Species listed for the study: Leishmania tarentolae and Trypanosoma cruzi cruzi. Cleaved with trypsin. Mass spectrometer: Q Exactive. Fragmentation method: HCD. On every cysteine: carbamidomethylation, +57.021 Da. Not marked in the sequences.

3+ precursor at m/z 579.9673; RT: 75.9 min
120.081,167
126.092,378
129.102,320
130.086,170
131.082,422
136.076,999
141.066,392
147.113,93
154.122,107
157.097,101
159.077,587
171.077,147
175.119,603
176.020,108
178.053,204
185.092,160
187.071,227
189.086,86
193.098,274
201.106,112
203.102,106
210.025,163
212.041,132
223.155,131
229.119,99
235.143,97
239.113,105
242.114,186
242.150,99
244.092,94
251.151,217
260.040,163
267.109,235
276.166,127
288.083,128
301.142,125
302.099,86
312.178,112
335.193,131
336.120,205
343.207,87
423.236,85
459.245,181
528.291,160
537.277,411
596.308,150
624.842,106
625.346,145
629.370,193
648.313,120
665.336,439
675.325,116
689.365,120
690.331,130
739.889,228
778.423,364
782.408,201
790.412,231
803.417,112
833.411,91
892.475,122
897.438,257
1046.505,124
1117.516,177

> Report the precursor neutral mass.
Taking the proton mass 1.00728 off the m/z and then multiplying by 3 gives 1736.880 Da.

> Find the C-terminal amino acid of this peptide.
Arginine, i.e. R.

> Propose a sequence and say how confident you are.
ASTTESRQVLQNFTR (confident, 99%)

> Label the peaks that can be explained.
175.12 = y1, 159.08 = b2, 665.34 = y5, 131.08 = a2, 537.28 = y4, 141.07 = b2-18, 778.42 = y6, 790.41 = y13^2+, 739.89 = y12^2+, 242.11 = b3-18, 120.08 = imm(F), 625.35 = y10^2+ 13C, 276.17 = y2, 648.31 = y5-17, 689.37 = y11^2+, 624.84 = y10^2+, 423.24 = y3

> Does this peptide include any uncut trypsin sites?
1 found, after R7.